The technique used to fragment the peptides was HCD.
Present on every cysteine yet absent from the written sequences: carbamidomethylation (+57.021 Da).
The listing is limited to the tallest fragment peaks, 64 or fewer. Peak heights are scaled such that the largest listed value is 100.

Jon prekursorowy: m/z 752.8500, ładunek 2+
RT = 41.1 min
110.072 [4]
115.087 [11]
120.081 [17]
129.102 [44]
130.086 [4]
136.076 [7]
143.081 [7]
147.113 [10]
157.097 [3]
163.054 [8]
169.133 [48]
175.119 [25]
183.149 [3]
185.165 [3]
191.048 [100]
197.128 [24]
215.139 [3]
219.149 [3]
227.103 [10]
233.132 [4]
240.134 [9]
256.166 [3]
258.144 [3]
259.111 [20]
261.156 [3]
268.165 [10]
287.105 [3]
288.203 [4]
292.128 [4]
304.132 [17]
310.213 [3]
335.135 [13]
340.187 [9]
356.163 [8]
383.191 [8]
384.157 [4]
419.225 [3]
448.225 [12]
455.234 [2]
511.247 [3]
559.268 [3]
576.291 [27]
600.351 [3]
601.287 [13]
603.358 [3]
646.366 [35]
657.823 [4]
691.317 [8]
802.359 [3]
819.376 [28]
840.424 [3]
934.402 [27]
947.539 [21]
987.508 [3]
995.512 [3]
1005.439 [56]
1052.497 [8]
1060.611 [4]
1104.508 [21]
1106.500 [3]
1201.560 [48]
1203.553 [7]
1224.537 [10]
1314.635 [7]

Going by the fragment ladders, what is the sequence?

Precursor m/z 752.8500, charge 2+, neutral mass 1503.685 Da.

y series (read from the C-terminus; start 19.018, water plus a proton):
y1 175.119: +156.101 = R
y2 288.203: +113.084 = L/I
y4 576.291: +288.088 = a gap that may be C(+57.02) + Q (this step gives no order)
y5 691.317: +115.026 = D
y6 819.376: +128.059 = Q
y7 934.402: +115.026 = D
y8 1005.439: +71.037 = A
y9 1104.508: +99.069 = V
y10 1201.560: +97.052 = P
y11 1314.635: +113.075 = L/I
MH+ exceeds the last y ion by 190.06, corresponding to M(+15.99) with the terminal +43.01

Start at 1.007 (a proton) and follow the b series from the N-terminus:
b1 191.048: +190.041 = M(+15.99) with the terminal +43.01
b2 304.132: +113.084 = L/I

So far the sequence reads [Carbamyl]-M[Oxidation]LPVADQD[288.088 Da]LR, with masses in place of the unread parts. Each L may be isoleucine.

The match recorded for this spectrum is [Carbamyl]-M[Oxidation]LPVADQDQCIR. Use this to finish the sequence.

288.088 Da is QC[Carbamidomethyl], whose residues add up to 288.089.
The whole peptide comes to 1503.681 Da, against 1503.685 measured.

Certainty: almost certain
Labelled peaks: a1 at 163.05, int(PV-CO) at 169.13, y1 at 175.12, b1 at 191.05, int(PV) at 197.13, b2-CH4SO at 240.13, int(PVA) at 268.17, y2 at 288.20, b2 at 304.13, int(LPV) at 310.21, int(PVAD) at 383.19, int(PVADQ) at 511.25, y4-NH3 at 559.27, y4 at 576.29, y10++ at 601.29, y11++ at 657.82, y5 at 691.32, y6 at 819.38, y7 at 934.40, y8 at 1005.44, y9 at 1104.51, y10 at 1201.56, y11 at 1314.64